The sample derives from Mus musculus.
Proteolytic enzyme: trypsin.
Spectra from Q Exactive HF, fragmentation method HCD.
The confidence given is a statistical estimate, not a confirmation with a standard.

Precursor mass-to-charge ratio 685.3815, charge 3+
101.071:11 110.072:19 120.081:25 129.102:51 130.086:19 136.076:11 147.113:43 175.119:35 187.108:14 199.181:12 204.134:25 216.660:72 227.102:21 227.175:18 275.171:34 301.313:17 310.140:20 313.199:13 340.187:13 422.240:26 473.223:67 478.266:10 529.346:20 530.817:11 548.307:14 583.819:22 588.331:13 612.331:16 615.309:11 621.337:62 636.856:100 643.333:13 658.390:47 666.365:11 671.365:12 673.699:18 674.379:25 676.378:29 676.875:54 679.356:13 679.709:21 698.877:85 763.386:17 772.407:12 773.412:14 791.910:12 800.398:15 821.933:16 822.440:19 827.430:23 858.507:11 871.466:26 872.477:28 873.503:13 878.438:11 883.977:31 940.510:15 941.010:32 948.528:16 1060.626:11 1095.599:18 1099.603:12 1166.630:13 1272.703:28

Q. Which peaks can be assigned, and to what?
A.
129.102  a(2)
175.119  y(1)
313.199  b(3)
478.266  b(9)^2+
529.346  y(5)
658.390  y(6)
679.709  p-NH3^3+
698.877  b(14)^2+
763.386  b(15)^2+
772.407  y(15)^2+
773.412  y(7)
791.910  b(16)^2+
821.933  y(16)^2+
822.440  y(16)^2+ isotope
827.430  b(17)^2+
871.466  y(17)^2+
872.477  y(8)
883.977  b(18)^2+
940.510  b(19)^2+
941.010  y(18)-NH3^2+
1099.603  y(11)

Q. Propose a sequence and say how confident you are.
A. GVRVVNCARGGIVDEGALLR
Reliability: near certain

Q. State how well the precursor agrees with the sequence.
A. The expected m/z is 685.3811, making the error +0.6 ppm.

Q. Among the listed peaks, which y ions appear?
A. y1, y5, y6, y7, y8, y11, y15, y16 and y17.

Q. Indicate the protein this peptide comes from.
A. D-3-phosphoglycerate dehydrogenase (Phgdh, Q61753), residues 228 to 247.